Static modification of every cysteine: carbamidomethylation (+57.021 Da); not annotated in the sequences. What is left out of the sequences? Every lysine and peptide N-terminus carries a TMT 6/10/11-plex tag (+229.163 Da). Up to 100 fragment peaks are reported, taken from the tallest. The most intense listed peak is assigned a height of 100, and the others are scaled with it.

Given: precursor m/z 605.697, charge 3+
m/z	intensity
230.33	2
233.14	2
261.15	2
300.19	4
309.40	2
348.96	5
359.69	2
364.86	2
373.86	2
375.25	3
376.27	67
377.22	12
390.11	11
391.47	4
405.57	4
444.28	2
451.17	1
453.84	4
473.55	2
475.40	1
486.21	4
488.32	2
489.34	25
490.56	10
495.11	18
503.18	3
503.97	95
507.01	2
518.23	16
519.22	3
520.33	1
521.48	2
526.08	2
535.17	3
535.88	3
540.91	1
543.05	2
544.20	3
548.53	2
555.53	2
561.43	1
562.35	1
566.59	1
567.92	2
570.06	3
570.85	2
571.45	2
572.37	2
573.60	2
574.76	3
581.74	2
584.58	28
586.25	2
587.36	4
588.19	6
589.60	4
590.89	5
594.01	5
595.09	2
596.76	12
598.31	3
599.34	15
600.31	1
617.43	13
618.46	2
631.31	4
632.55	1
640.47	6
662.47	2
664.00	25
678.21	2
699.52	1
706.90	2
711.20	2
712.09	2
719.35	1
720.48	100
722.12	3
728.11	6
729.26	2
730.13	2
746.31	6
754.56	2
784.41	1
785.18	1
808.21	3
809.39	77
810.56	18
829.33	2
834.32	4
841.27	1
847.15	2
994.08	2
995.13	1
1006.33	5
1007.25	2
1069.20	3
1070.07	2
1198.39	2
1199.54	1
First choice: QQLPLPYEQLK - 99%
Mods: only the fixed ones; Chemical formula: C79[13C]8H141N17[15N]2O22; Bonds covered: 7 of 10; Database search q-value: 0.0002; Protein's organism: Homo sapiens
Fragment ions: {"376.27": "y1", "377.22": "y1 isotope", "453.84": "b6^2", "486.21": "b2", "489.34": "y2", "495.11": "y6-H2O^2 or y6-NH3^2", "503.97": "y6^2", "599.34": "b3", "600.31": "b3 isotope", "617.43": "y3", "618.46": "y3 isotope", "664.00": "b9^2", "720.48": "b10^2", "809.39": "b5", "810.56": "b5 isotope"}

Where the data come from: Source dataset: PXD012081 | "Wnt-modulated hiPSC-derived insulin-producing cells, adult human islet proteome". Taxonomy: Homo sapiens. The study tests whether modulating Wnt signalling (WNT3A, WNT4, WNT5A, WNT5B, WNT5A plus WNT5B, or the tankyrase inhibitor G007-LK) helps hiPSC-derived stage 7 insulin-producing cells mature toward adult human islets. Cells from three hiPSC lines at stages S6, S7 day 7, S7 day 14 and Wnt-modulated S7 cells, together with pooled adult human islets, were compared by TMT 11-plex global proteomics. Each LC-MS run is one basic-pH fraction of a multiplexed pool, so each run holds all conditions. Sample details: run type: fraction series; material: hiPSC-derived pancreatic endocrine cells and adult pancreatic islets (mixed in TMT pool); extract: basic pH reversed-phase peptide fraction. Digestion: trypsin. Recorded with CID fragmentation (instrument: Orbitrap Fusion). Fragments were measured at unit resolution, so match them within 0.5 m/z.